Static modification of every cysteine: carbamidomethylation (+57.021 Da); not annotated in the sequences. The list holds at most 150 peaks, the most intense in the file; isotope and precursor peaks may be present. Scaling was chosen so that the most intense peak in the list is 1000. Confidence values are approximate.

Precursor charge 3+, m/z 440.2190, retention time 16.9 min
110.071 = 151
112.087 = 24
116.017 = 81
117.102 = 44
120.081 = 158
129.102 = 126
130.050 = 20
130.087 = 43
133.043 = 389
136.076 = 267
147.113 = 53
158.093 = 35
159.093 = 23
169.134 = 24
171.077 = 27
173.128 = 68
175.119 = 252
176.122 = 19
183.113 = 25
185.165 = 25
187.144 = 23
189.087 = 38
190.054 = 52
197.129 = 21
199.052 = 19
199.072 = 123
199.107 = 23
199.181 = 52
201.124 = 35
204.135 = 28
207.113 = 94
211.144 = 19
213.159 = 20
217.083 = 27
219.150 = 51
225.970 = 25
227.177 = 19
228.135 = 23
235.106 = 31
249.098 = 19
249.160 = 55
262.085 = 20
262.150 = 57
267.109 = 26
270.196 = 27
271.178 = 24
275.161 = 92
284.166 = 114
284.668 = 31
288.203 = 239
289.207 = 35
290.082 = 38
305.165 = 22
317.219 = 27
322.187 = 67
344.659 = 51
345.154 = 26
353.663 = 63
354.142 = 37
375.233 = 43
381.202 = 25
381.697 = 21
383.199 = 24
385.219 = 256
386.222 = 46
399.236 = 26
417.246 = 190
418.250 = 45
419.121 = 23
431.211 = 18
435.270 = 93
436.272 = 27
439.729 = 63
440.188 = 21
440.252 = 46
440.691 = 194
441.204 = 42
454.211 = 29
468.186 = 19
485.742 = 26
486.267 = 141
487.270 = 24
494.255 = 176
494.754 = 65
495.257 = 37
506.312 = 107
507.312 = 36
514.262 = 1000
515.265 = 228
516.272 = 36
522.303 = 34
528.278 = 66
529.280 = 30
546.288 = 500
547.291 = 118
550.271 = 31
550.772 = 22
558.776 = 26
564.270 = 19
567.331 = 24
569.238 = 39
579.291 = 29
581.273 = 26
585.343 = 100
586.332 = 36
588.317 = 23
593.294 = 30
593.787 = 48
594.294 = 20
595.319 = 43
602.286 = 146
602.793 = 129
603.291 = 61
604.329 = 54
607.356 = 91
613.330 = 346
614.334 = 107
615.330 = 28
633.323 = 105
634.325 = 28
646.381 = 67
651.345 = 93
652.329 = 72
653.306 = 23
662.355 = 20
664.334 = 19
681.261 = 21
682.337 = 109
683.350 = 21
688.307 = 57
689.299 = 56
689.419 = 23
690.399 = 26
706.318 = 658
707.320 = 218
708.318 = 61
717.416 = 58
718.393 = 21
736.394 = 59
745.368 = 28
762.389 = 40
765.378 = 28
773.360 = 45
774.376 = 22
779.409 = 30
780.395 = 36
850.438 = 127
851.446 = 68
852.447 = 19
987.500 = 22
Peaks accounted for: 175.119 -> y1, 288.203 -> y2, 417.246 -> y3, 546.288 -> y4, 706.318 -> y5, 353.663 -> y5 2+, 270.196 -> b2, 385.219 -> b3, 514.262 -> b4, 613.330 -> b5, 773.360 -> b6, 158.093 -> y1-NH3, 271.178 -> y2-NH3, 399.236 -> y3-H2O, 528.278 -> y4-H2O, 688.307 -> y5-H2O, 689.299 -> y5-NH3, 344.659 -> y5-H2O 2+, 595.319 -> b5-H2O, 486.267 -> a4, 745.368 -> a6, 262.085 -> CE-CO internal, 290.082 -> CE internal, 419.121 -> CEE internal, 112.087 -> R-NH3 immonium, 133.043 -> C(cam) immonium, 176.122 -> y1 iso1, 289.207 -> y2 iso1, 386.222 -> b3 iso1, 418.250 -> y3 iso1, 487.270 -> a4 iso1, 515.265 -> b4 iso1, 516.272 -> b4 iso2, 529.280 -> y4-H2O iso1, 547.291 -> y4 iso1, 614.334 -> b5 iso1, 707.320 -> y5 iso1, 708.318 -> y5 iso2
Match: RLDEVCEELR 99%
PTMs: only the fixed ones | Molecular formula: C53H91N17O20S | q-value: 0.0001

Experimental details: The specimen is from Scophthalmus maximus. The sample: material: liver lipid droplets; time: 48 hours post-injection; treatment: PBS injection (control). The peptides come from proteins digested with trypsin. Instrument = Q Exactive HF; fragmentation = HCD.